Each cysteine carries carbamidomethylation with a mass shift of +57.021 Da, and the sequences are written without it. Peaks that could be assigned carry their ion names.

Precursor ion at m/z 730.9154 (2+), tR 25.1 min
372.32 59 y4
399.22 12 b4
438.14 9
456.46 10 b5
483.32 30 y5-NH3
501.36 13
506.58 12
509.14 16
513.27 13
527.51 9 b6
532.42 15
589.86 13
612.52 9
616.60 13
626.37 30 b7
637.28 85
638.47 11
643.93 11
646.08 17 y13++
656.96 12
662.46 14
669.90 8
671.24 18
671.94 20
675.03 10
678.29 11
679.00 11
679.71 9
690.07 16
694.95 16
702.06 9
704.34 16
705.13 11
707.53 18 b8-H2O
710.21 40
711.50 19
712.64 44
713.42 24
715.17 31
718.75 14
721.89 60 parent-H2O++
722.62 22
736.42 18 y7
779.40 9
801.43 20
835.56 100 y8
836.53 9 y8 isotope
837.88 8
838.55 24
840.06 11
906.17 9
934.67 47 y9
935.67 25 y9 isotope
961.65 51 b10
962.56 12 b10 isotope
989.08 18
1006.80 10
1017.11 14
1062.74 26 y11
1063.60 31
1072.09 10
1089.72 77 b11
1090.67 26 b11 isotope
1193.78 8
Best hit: IGIDGAVVVHQPAGK
Confidence: 0.99
Chemical formula: C65H109N19O19
Mass error: +1.0 ppm
Explained intensity: 45%
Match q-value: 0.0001

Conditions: The sample under study is from Eubacterium limosum. Recorded for this sample: strain: ATCC 8486; genome: CP019962.1; material: cells; treatment: gamma-butyrobetaine as growth substrate; dose: 50 mM; medium: defined anaerobic low salt medium. Digested with trypsin. MS/MS acquired on Orbitrap Fusion. Fragment m/z values are accurate only to about 0.5.